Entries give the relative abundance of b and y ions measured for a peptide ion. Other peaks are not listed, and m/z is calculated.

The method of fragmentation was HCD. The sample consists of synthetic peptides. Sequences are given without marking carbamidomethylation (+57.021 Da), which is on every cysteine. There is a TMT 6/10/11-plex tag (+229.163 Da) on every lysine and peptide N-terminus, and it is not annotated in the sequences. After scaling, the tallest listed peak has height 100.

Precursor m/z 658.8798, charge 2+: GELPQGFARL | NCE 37
132.102	1	y1
287.192	14	b1
288.203	6	y2
359.240	5	y3
394.724	2	y7++
416.234	96	b2
506.309	3	y4
529.318	100	b3
563.330	9	y5
593.333	27	b9++
626.371	6	b4
691.389	5	y6
754.430	25	b5
788.441	53	y7
811.451	39	b6
901.525	23	y8
958.520	14	b7
1029.557	10	b8
1030.568	10	y9

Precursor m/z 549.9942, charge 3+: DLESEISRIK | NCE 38
245.184	2	y2++
323.234	7	y3++
345.197	48	b1
366.750	8	y4++
376.276	100	y1
423.292	98	y5++
458.281	25	b2
487.813	6	y6++
489.360	78	y2
531.329	70	y7++
580.311	51	b8++
587.324	59	b3
595.851	16	y8++
636.854	7	b9++
652.393	84	y9++
674.356	35	b4
732.493	3	y4
803.398	93	b5
916.482	13	b6
1003.515	4	b7
1061.652	4	y7

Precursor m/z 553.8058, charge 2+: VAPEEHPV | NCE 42
215.139	100	y2
329.239	41	b1
352.198	3	y3
400.276	70	b2
446.740	9	b6++
497.328	3	b3
626.371	38	b4
707.336	2	y6
755.414	63	b5
892.473	5	b6

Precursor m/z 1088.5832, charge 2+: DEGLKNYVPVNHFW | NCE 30
345.197	11	b1
352.166	5	y2
474.240	6	b2
489.224	21	y3
603.267	15	y4
639.858	9	b7++
644.345	5	b4
689.393	47	b8++
702.336	2	y5
737.919	5	b9++
787.453	18	b10++
799.389	61	y6
844.475	57	b11++
898.457	3	y7
913.004	100	b12++
916.488	7	y13++
986.538	62	b13++
1001.603	7	b5
1061.520	3	y8
1115.646	9	b6
1175.563	2	y9
1278.709	25	b7
1377.778	67	b8
1573.899	9	b10
1687.942	7	b11

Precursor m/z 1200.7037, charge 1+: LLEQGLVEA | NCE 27
343.254	16	b1
456.338	24	b2
585.381	41	b3
616.330	3	y6
713.440	45	b4
745.373	1	y7
770.461	28	b5
858.457	3	y8
883.545	83	b6
982.613	100	b7
1111.656	69	b8

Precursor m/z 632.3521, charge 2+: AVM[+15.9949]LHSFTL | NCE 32
132.102	1	y1
233.150	18	y2
301.207	3	b1
380.218	2	y3
399.231	74	b5++
400.276	6	b2
442.747	100	b6++
467.250	2	y4
516.281	34	b7++
547.311	17	b3
566.805	32	b8++
604.309	8	y5
660.395	32	b4
797.454	12	b5
884.486	3	b6

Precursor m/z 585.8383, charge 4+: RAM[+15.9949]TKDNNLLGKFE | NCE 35
148.060	6	y1
193.639	2	b1++
295.129	12	y2
354.888	1	b5+++
386.271	1	b1
393.230	55	b6+++
411.750	6	y5++
431.245	5	b7+++
469.259	49	b8+++
506.954	59	b9+++
544.648	31	b10+++
563.655	6	b11+++
582.335	7	y8++
589.342	5	b6++
646.363	3	b7++
652.387	13	y3
682.741	5	b12+++
703.385	18	b8++
709.408	100	y4
731.764	1	b13+++
759.927	8	b9++
818.477	5	y10++
822.492	40	y5
935.576	4	y6
1163.662	6	y8

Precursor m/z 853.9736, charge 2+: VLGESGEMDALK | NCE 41
329.239	100	b1
376.276	69	y1
442.323	37	b2
489.360	25	y2
499.344	23	b3
560.397	60	y3
628.387	29	b4
675.424	12	y4
715.419	11	b5
772.440	10	b6
806.464	10	y5
901.483	20	b7
935.507	2	y6
992.528	5	y7
1032.523	5	b8
1079.560	8	y8
1147.550	31	b9
1208.603	1	y9
1218.587	8	b10
1265.625	6	y10
1331.671	3	b11
1378.708	5	y11